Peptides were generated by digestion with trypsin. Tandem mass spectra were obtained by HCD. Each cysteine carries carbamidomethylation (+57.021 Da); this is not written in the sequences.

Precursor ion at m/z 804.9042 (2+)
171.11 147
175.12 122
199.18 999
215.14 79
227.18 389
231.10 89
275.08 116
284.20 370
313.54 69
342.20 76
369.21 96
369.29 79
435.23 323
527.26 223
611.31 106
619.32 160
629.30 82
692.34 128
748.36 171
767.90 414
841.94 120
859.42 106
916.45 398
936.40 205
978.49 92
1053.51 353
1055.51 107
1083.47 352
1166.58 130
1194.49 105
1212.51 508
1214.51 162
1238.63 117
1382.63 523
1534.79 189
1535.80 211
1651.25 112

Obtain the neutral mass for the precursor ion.
First m/z − 1.00728, then × 2: 1607.794 Da.

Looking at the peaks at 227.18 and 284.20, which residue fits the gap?
The residue matching the gap of 57.02 is glycine (G), residue mass 57.02.

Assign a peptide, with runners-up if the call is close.
LIGIEFEDQEPYR
Confidence in the match: 0.99

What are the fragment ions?
171.11 → internal-IG
175.12 → y1
199.18 → a2
227.18 → b2
284.20 → b3
435.23 → y3
692.34 → y5
748.36 → y12²⁺
936.40 → y7
1083.47 → y8
1194.49 → y9-H2O
1212.51 → y9
1382.63 → y11

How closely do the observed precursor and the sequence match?
Expected m/z 804.8988; deviation +6.7 ppm.

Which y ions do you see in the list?
y1, y3, y5, y7, y8, y9, y11 and y12.

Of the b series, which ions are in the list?
b2 and b3.